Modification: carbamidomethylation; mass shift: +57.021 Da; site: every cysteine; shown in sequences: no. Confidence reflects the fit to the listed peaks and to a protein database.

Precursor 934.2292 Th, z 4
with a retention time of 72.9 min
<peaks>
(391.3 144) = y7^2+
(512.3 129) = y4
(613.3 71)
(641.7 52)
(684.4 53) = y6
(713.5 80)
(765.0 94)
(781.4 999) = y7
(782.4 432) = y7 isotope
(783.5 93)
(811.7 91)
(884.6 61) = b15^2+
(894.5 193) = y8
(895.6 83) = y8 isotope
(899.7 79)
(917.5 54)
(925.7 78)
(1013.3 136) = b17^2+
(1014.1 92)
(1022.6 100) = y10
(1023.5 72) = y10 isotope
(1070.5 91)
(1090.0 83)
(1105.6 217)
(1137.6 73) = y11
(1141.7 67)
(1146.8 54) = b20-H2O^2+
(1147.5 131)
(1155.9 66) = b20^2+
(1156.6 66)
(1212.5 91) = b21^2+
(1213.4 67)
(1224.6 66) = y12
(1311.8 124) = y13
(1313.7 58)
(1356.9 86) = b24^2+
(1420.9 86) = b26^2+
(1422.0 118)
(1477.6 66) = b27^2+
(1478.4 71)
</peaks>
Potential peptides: {"KAGEPDDLWLRPEIFEQLATLSSDGALPGDHVTR": "90%"}
Mods: none
Formula: C165H257N45O54
Theoretical neutral mass: 3732.8748 Da
Share of listed intensity explained: 64%
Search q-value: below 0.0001
Protein: CRISPR-associated protein CasA (L860_05635, A0A9X5LVB2)
Taxon: Cutibacterium granulosum
Observed mass: 3732.888 Da

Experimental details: Origin (species): Cutibacterium granulosum DSM 20700. The protease here was trypsin. How were the spectra acquired? On Orbitrap Fusion Lumos, using CID. Low-resolution MS/MS; allow 0.5 m/z on fragment masses.